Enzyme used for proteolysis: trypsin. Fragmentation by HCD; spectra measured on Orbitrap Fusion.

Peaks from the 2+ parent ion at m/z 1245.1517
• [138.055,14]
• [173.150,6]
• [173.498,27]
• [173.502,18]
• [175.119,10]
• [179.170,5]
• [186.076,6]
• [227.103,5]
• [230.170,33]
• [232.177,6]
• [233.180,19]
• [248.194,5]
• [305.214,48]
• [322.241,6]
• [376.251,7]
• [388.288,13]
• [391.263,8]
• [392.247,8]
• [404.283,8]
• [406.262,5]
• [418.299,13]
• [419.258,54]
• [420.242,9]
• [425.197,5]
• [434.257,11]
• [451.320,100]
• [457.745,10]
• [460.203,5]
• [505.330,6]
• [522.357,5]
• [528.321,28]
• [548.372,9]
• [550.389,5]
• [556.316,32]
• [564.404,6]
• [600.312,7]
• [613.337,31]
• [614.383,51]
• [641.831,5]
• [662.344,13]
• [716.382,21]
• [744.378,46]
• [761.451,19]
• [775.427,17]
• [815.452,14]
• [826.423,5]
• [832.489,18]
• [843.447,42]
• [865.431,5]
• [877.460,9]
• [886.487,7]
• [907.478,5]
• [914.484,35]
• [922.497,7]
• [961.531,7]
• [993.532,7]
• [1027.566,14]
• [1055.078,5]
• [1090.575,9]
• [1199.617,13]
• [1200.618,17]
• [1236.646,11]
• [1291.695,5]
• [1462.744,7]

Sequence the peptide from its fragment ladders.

The precursor's neutral mass is 2488.289 Da, given m/z 1245.1517 and charge 2+.

y series, read from the C-terminus, starting from water plus a proton (19.018):
y1 451.320: +432.302 = K(+304.21)
y2 614.383: +163.063 = Y
y3 761.451: +147.068 = F
y4 832.489: +71.038 = A
y5 961.531: +129.042 = E
y6 1090.575: +129.044 = E
y(n) 1462.744: +372.169 = a mass that would fit W + W
Taking the last y ion from MH+ leaves 1026.55 = an unresolved gap

From a start of one proton (1.007), the b ions read from the N-terminal end:
b1 419.258: +418.251 = N with the terminal +304.21
b2 556.316: +137.058 = H
b3 613.337: +57.021 = G
b4 744.378: +131.041 = M
b5 843.447: +99.069 = V
b6 914.484: +71.037 = A
b7 1027.566: +113.082 = L/I
b9 1199.617: +172.051 = a gap that fits D + G (order open)

Between the cleavages of b 1199.617 and y 1090.575, by the precursor mass: 200.11 = a gap that fits L/I + S, or T + V (order open)

That gives [TMTpro]-NHGMVAL<172.051><200.11>EEAFYK[TMTpro]; these steps do not settle the rest. Mass does not tell L from I, so L stands for either.

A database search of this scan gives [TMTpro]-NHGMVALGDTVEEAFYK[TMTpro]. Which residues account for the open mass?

Gap 172.051 -> GD (172.048)
Gap 200.11 -> TV (200.116)
The whole peptide comes to 2488.292 Da, against 2488.289 measured.

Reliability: very strong, 99%
Labelled peaks: 305.214 is tag ion; 391.263 is a1+; 419.258 is b1+; 425.197 is internal-HGMV; 451.320 is y1+; 528.321 is a2+; 556.316 is b2+; 600.312 is b9++; 613.337 is b3+; 614.383 is y2+; 641.831 is b10-H2O++; 716.382 is a4+; 744.378 is b4+; 761.451 is y3+; 815.452 is a5+; 826.423 is b5-NH3+; 832.489 is y4+; 843.447 is b5+; 886.487 is a6+; 914.484 is b6+; 961.531 is y5+; 1027.566 is b7+; 1090.575 is y6+; 1199.617 is b9+; 1200.618 is b9+ iso1; 1236.646 is p-NH3++; 1462.744 is y10+